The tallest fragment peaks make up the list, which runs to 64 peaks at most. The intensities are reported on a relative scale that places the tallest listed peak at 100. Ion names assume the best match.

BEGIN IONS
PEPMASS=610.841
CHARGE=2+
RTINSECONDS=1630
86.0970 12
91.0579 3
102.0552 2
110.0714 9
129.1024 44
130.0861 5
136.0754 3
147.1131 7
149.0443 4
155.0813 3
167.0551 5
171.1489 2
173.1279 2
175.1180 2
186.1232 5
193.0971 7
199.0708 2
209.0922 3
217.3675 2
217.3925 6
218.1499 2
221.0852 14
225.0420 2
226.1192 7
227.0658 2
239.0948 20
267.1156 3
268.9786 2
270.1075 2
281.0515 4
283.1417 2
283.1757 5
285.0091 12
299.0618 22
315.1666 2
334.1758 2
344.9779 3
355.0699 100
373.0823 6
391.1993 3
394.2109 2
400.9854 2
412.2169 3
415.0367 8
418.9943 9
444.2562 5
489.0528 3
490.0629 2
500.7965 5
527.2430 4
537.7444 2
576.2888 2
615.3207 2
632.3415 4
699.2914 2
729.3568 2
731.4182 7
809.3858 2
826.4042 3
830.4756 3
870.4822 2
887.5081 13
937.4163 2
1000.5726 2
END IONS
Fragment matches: 147.11 [y1] | 632.34 [y5] | 731.42 [y6] | 830.48 [y7] | 887.51 [y8] | 444.26 [y8++] | 1000.57 [y9] | 500.80 [y9++] | 334.18 [b3] | 391.20 [b4] | 129.10 [y1-H2O] | 130.09 [y1-NH3] | 615.32 [y5-NH3] | 870.48 [y8-NH3] | 193.10 [a2] | 86.10 [imm L/I] | 136.08 [imm Y]
Peptide matches:
1. GYIGVVNRSQK [99%]
Modifications: none
Chemical formula: C53H89N17O16
Monoisotopic mass: 1219.6673 Da
Backbone bonds with an ion: 6 of 10
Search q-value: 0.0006
Neutral mass: 1219.667 Da
Order taken from the database: G1-Y2, N7-Q10

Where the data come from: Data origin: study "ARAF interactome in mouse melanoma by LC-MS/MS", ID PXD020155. Biological source: Mus musculus. Sample conditions: strain: NRAS-mutated mouse melanoma cells; material: cultured melanoma cells; medium: HAM F-12 with 10% fetal bovine serum; extract: anti-ARAF immunoprecipitation, on-bead tryptic digest. Digestion: trypsin. Data were collected with HCD fragmentation on Q Exactive HF-X.